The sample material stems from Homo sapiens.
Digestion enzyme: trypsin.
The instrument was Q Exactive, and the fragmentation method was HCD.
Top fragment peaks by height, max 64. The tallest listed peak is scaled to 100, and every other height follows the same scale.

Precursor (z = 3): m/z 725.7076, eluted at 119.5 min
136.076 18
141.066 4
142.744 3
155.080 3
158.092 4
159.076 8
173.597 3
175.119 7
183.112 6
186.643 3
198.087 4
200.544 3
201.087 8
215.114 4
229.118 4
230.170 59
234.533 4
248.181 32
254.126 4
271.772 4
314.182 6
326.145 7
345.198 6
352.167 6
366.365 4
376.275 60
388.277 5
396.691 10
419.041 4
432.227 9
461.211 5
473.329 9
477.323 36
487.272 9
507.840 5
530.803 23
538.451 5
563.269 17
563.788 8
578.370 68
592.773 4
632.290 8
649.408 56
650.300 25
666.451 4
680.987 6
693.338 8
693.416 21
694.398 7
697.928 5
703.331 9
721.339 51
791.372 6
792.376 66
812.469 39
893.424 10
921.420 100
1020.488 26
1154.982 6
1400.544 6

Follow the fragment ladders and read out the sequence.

With a charge of 3+, the precursor at m/z 725.7076 amounts to 2174.101 Da as a neutral molecule.

y series | from C-terminus | start H2O + H+ (19.018):
y1 376.275: +357.257 = K(+229.16)
y2 477.323: +101.048 = T
y3 578.370: +101.047 = T
y4 649.408: +71.038 = A
y5 812.469: +163.061 = Y
Last y ion to whole peptide (MH+): 1362.64 = a gap (residues unknown)

b series, read from the N-terminus, starting from a proton (1.007):
b1 345.198: +344.191 = D with the terminal +229.16
b2 432.227: +87.029 = S
b3 563.269: +131.042 = M
b4 650.300: +87.031 = S
b5 721.339: +71.039 = A
b6 792.376: +71.037 = A
b7 921.420: +129.044 = E
b8 1020.488: +99.068 = V

Between the cleavages of b 1020.488 and y 812.469, by the precursor mass: 343.16 = a gap (residues unknown)

These steps get as far as (tmt)-DSMSAAEV<343.16>YATTK(tmt), leaving the gaps open.

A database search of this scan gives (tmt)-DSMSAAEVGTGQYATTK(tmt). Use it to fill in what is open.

Gap 343.16 -> GTGQ (343.149)
Its calculated mass is 2174.093 Da, and the precursor gives 2174.101.

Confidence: 99%
Interpreted peaks: immonium Y at 136.076, internal SA-18 at 141.066, internal SA at 159.076, internal AE at 201.087, internal EV at 229.118, tag ion at 230.170, b1 at 345.198, y1 at 376.275, b2 at 432.227, y2 at 477.323, b3 at 563.269, y3 at 578.370, b4-18 at 632.290, y4 at 649.408, b4 at 650.300, b5-18 at 703.331, b5 at 721.339, b6 at 792.376, y5 at 812.469, a7 at 893.424, b7 at 921.420, b8 at 1020.488